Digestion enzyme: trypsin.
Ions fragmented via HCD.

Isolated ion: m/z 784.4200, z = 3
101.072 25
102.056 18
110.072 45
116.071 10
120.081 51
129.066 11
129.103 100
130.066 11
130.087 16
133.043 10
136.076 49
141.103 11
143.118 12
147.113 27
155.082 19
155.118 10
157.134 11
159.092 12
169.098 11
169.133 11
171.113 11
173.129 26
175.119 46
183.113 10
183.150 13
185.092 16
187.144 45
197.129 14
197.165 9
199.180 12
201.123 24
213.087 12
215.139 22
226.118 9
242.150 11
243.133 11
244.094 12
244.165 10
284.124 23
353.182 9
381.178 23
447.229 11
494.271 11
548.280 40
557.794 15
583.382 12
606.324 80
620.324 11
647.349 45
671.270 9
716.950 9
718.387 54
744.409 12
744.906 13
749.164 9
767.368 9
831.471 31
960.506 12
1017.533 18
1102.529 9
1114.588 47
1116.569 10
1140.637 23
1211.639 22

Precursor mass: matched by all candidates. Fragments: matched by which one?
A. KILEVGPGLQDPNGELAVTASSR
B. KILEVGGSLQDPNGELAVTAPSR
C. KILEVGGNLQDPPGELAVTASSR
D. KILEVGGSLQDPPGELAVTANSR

Result: D, KILEVGGSLQDPPGELAVTANSR.

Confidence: fairly confident
Peak annotations: y12^2 (606.324); y7 (718.387); y11 (1114.588); y1 (175.119); y6 (647.349); y5 (548.280); y8 (831.471); immonium Q (101.072); int(PGE) (284.124); int(PPGE) (381.178); b11 (1140.637); y12 (1211.639); y10 (1017.533); immonium E (102.056); y11^2 (557.794); y9 (960.506); b5 (583.382); y4 (447.229); b3-H2O^2 (169.133)